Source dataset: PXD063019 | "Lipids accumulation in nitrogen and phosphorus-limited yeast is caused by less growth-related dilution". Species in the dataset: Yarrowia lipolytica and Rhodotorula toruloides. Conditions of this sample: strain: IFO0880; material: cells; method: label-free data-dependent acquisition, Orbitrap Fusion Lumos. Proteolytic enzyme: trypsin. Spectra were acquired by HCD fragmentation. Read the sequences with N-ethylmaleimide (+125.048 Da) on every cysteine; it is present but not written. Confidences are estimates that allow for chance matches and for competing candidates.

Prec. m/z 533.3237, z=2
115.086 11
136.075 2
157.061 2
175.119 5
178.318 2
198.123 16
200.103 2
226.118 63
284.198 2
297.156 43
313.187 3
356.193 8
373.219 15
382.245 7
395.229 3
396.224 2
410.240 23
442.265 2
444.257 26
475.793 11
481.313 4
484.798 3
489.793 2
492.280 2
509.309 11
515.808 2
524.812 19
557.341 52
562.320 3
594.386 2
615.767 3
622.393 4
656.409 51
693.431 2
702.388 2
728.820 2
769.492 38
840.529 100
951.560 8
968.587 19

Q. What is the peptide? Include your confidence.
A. PQALVLAPTR
Reliability: 99%

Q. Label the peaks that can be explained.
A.
y1+ 175.119
y3+ 373.219
y4+ 444.257
y5+ 557.341
y6+ 656.409
y7+ 769.492
y8+ 840.529
y9+ 968.587
y9++ 484.798
b2+ 226.118
b3+ 297.156
b4+ 410.240
b5+ 509.309
b6+ 622.393
b7+ 693.431
y3-NH3+ 356.193
y9-NH3+ 951.560
y9-H2O++ 475.793
b5-NH3+ 492.280
a2+ 198.123
a4+ 382.245
a5+ 481.313
precursor-NH3++ 524.812
internal QA 200.103
internal ALV 284.198
internal QAL 313.187

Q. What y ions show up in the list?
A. y1, y3, y4, y5, y6, y7, y8 and y9.

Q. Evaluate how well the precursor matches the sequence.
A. The calculated m/z equals 533.3244; accordingly, the error equals -1.3 ppm.

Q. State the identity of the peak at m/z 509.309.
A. The ion observed at m/z 509.309 is b5+. It represents the first 5 residues (PQALV), charge 1+.

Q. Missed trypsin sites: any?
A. Missed sites: 0.